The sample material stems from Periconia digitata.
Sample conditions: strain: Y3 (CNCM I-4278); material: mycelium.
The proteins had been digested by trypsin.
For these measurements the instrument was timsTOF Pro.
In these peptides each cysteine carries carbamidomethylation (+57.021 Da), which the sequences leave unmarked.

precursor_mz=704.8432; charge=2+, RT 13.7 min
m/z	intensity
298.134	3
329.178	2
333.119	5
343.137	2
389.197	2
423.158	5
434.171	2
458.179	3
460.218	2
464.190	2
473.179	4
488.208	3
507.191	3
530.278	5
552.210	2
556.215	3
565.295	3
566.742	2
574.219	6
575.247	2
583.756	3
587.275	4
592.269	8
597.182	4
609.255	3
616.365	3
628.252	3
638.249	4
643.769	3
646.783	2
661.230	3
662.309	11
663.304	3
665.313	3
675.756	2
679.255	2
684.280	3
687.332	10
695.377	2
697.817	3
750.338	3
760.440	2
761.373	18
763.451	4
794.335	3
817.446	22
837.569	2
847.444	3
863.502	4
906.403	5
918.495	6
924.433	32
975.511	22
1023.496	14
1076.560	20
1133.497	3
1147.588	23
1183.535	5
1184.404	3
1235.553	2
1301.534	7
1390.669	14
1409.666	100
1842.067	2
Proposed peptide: TCATGTGGSLAGVTR
Probability correct: 0.99
Not ruled out: nothing close
Formula: C55H97N19O22S
Calculated mass: 1407.6776 Da
Intensity explained: 29%
Cleavages seen: 9 of 14
Measured neutral mass: 1407.672 Da
Cleavage: one end was not made by the enzyme
Identified fragments:
329.178 int(GSLA)
333.119 b3
434.171 b4
473.179 b5-H2O
530.278 y12-NH3^2
565.295 y13-H2O^2
574.219 b6-H2O
616.365 y6
760.440 y8
817.446 y9
906.403 b10
918.495 y10
975.511 y11
1076.560 y12
1133.497 b13
1147.588 y13